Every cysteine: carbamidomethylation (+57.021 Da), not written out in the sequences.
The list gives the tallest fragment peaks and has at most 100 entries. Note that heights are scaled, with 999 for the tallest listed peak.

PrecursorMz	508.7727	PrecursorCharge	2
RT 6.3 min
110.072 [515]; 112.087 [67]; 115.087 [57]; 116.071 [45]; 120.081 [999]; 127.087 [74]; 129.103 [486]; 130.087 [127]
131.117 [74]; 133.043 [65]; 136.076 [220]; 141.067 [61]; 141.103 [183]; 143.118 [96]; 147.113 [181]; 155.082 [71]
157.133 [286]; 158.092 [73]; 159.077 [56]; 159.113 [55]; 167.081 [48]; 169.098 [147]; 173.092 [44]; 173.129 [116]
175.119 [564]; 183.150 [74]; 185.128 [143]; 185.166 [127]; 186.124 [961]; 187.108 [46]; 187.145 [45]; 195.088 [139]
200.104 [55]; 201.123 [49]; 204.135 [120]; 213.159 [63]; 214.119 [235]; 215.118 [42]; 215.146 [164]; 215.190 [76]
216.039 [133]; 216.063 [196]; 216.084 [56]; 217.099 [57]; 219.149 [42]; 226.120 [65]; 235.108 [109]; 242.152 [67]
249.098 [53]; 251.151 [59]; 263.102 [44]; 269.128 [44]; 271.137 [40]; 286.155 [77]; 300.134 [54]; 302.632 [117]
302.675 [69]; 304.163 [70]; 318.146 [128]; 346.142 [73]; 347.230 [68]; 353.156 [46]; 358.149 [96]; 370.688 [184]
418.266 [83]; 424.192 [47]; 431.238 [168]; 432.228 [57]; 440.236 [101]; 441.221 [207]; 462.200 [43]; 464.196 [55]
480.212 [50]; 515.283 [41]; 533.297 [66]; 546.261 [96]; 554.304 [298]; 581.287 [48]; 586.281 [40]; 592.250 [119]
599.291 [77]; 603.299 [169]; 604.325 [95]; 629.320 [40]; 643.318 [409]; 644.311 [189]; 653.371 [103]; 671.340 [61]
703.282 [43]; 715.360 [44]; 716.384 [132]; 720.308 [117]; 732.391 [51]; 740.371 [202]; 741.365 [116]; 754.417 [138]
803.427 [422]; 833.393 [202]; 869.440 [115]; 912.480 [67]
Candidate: NVAQADASLK (0.99)
PTMs: none
Chemical formula: C42H73N13O16
Calculated mass: 1015.5298 Da
Precursor mass error: +1.0 ppm
Matched intensity: 21%
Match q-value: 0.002
Protein: D-3-phosphoglycerate dehydrogenase (LOC100823115, I1GVP5)
Position in protein: 190-199
Precursor neutral mass: 1015.531 Da
Order not fixed by the main ion series: N1-V2, S8-L9
Fragment annotation: y1 147.113 | y3 347.230 | y4 418.266 | y5 533.297 | y6 604.325 | y7 732.391 | y8 803.427 | b2 214.119 | y1-H2O 129.103 | y1-NH3 130.087 | y5-H2O 515.283 | y7-NH3 715.360 | a2 186.124

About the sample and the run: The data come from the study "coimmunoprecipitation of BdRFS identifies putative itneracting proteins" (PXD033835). Organism: Brachypodium distachyon. Experimental condition: material: leaf; health: healthy; extract: co-immunoprecipitation eluate, in-gel trypsin digest. Cleavage enzyme: trypsin. Peptides were fragmented with HCD and the spectra were recorded on Q Exactive HF.